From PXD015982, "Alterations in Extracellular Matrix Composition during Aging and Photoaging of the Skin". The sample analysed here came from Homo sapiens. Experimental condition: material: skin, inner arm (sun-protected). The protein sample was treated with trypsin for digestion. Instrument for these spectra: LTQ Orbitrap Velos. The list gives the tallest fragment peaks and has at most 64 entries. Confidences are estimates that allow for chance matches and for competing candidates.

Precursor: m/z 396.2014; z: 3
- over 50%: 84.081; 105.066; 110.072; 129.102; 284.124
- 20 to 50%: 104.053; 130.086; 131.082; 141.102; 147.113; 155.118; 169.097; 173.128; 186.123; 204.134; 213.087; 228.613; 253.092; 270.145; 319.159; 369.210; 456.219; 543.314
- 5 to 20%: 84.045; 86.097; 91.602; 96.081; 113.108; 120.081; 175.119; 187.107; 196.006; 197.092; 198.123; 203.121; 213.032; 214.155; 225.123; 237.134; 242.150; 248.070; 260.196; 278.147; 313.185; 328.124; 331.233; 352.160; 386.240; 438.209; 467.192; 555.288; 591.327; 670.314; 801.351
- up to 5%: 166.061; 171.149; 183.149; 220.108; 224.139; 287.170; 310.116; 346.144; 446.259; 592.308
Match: TK(cam)VMDVHDGK
ID confidence: leaning
Alternatives: (cam)-TKVMDVHDGK - doubtful
Measured neutral mass: 1185.582 Da
Peaks accounted for (best match):
- imm H, 110.072
- imm K-17, 84.081
- y1-18, 129.102
- b2-17, 270.145
- y3, 319.159
- y2, 204.134
- y1, 147.113
- y4(2+), 228.613
- y1-17, 130.086
- y4, 456.219
- b3-17, 369.210
- y2-18, 186.123
- imm M, 104.053
- b3, 386.240
- y6, 670.314
- int. DVH, 352.160
- y7, 801.351
- y4-18, 438.209
- y5(2+), 278.147
- y2-17, 187.107
- y5, 555.288
- b2, 287.170
- int. HDG, 310.116
- int. VMD, 346.144